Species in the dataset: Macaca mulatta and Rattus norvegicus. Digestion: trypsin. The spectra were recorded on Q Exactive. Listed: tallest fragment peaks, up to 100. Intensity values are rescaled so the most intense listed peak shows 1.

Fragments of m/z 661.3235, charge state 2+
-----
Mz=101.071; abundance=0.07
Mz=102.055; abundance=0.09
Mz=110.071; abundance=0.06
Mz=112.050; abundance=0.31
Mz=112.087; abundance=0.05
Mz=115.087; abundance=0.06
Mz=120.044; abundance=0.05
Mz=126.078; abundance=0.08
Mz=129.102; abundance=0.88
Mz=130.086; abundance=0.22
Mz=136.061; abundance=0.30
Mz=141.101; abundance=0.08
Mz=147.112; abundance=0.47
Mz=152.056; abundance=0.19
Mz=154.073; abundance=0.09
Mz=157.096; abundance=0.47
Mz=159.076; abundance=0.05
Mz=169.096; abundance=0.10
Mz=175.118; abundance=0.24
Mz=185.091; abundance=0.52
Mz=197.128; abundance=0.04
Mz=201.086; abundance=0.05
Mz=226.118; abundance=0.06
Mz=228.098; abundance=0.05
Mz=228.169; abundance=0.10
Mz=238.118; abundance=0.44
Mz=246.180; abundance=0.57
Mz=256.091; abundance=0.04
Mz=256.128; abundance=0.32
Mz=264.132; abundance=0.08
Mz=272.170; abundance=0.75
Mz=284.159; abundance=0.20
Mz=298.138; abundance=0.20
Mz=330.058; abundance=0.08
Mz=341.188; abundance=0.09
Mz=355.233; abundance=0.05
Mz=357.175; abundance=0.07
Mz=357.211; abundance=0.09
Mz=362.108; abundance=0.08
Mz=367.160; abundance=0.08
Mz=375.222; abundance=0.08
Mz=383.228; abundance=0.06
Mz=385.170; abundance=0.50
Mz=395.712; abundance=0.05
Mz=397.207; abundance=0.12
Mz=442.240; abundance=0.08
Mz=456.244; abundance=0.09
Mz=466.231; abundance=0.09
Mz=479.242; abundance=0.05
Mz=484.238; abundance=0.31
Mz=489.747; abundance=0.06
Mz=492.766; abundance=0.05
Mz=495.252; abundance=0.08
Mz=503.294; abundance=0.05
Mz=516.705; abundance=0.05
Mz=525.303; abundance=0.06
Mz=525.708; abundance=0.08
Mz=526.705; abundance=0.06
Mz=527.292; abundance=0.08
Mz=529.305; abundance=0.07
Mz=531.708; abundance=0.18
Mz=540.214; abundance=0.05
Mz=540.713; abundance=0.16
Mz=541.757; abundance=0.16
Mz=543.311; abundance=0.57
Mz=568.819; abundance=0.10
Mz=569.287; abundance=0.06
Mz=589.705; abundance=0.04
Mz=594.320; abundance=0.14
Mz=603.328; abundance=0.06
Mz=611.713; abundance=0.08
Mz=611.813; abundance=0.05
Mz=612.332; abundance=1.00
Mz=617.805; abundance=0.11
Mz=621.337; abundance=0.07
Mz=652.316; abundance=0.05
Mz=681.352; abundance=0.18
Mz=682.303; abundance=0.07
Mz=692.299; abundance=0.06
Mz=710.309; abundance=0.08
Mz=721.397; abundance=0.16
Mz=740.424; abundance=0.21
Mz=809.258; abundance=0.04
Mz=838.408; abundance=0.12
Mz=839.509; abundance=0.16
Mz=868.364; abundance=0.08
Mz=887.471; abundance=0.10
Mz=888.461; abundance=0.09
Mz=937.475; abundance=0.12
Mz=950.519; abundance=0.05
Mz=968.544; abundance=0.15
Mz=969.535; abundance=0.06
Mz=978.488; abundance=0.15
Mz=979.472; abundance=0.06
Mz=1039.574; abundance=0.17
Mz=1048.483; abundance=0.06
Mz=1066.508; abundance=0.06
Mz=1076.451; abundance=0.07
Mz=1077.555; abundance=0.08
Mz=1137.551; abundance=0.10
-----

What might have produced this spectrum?
SPAEVKS(ph)PAEVK (prob. 0.99)

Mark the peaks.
[(102.055, "immonium E"), (129.102, "y1-H2O"), (130.086, "y1-NH3"), (141.101, "int PA-CO"), (147.112, "y1"), (157.096, "a2"), (169.096, "int PA"), (185.091, "b2"), (201.086, "int AE"), (228.169, "y2-H2O"), (238.118, "b3-H2O"), (246.180, "y2"), (256.128, "b3"), (298.138, "int PAE"), (357.175, "a4"), (357.211, "y3-H2O"), (367.160, "b4-H2O"), (375.222, "y3"), (385.170, "b4"), (397.207, "int PAEV"), (456.244, "a5"), (466.231, "b5-H2O"), (484.238, "b5"), (489.747, "b10-H3PO4++"), (525.303, "y5-H2O"), (543.311, "y5"), (568.819, "y11-H3PO4++"), (594.320, "b6-H2O"), (612.332, "b6"), (617.805, "y11++"), (652.316, "parent-H2O++"), (681.352, "b7-H3PO4"), (692.299, "y6-H2O"), (710.309, "y6"), (740.424, "y7-H3PO4"), (838.408, "y7"), (937.475, "y8"), (968.544, "y9-H3PO4"), (978.488, "b10-H3PO4"), (1039.574, "y10-H3PO4"), (1066.508, "y9"), (1077.555, "b11-H3PO4"), (1137.551, "y10")]

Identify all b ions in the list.
b2, b3, b4, b5 and b6.

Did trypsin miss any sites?
Yes: after K6 (1 in all).

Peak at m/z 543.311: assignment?
The m/z 543.311 peak is y5, meaning the last 5 residues (PAEVK), charge 1+.